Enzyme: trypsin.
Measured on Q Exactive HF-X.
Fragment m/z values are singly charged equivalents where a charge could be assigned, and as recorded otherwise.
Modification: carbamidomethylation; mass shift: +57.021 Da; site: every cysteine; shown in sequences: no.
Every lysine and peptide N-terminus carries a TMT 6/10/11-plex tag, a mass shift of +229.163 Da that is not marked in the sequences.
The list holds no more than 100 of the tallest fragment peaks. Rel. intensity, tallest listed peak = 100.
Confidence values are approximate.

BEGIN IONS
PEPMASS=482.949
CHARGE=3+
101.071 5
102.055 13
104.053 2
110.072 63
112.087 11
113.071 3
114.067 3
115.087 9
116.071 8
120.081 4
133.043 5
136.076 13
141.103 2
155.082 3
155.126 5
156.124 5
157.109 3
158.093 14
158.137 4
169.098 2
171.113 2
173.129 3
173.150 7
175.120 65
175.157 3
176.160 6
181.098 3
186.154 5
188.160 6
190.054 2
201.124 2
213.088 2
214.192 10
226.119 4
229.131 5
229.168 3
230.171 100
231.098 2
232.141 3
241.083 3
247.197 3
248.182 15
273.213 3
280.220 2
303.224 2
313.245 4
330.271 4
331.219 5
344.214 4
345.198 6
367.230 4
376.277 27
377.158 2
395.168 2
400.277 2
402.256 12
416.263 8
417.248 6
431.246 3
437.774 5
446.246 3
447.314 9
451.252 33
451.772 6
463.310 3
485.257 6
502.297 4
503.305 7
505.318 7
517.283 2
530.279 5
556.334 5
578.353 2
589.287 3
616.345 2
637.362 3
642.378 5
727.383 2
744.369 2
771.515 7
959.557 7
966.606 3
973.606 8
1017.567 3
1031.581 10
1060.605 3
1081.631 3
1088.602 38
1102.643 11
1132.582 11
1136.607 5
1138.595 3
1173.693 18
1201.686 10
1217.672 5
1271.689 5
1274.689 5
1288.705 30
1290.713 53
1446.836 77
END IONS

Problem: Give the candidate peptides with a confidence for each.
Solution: DEKAEGIAR
Chance of being right: 99%

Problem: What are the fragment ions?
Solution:
E immonium 102.06
R-NH3 immonium 112.09
y1-H2O 157.11
y1-NH3 158.09
y1 175.12
y2-NH3 229.13
cleaved tag 230.17
b1 345.20
y4 416.26
a2 446.25
b4++ 451.77
y6 616.35
y7 973.61
b5 1031.58
a6 1060.61
b6 1088.60
y8 1102.64
a7 1173.69
b7 1201.69
parent 1446.84

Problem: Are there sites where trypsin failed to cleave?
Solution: Missed cleavages: 1; C-terminal to K3.

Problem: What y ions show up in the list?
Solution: y1, y4, y6, y7 and y8.